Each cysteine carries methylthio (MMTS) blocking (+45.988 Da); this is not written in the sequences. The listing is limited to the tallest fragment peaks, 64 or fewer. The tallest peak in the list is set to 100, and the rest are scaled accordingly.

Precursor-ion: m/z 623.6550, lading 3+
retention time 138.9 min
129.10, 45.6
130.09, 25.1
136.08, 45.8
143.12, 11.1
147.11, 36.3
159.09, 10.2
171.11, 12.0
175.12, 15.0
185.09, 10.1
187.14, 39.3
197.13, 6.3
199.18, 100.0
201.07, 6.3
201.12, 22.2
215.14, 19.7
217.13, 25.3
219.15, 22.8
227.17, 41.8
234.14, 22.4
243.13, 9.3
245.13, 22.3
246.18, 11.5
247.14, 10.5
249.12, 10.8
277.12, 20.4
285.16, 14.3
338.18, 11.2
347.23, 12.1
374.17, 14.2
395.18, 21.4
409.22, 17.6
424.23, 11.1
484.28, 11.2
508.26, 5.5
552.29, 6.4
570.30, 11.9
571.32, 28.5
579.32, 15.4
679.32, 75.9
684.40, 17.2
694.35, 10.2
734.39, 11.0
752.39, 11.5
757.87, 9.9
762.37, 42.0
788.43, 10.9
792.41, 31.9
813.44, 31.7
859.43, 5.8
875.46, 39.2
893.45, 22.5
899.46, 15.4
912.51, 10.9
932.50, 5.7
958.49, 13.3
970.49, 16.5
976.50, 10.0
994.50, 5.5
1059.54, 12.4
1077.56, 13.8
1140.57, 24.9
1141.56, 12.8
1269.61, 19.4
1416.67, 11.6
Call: VFTREELTTLGNICVK
P(correct): 0.90
Modified residues: only the fixed ones; Elemental formula: C81H137N21O25S2; Mass error: -5.6 ppm; Bond coverage: 10 of 15; Taxon: Saccharomyces cerevisiae; Measured neutral mass: 1867.943 Da
Identified fragments:
- 129.10: y1-18
- 130.09: y1-17
- 147.11: y1
- 219.15: a2
- 246.18: y2
- 247.14: b2
- 285.16: int. LGN
- 395.18: y3
- 508.26: y4
- 679.32: y6
- 752.39: y13-18^2
- 762.37: b6
- 792.41: y7
- 875.46: b7
- 893.45: y8
- 958.49: b8-18
- 976.50: b8
- 994.50: y9
- 1059.54: b9-18
- 1077.56: b9

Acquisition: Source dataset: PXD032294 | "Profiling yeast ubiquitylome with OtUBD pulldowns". Sample source (organism): Saccharomyces cerevisiae. Recorded for this sample: material: whole cell lysate, affinity pulldown eluate; medium: YPD; time: mid-exponential phase. The enzyme used for digestion was trypsin. Data acquired on Q Exactive.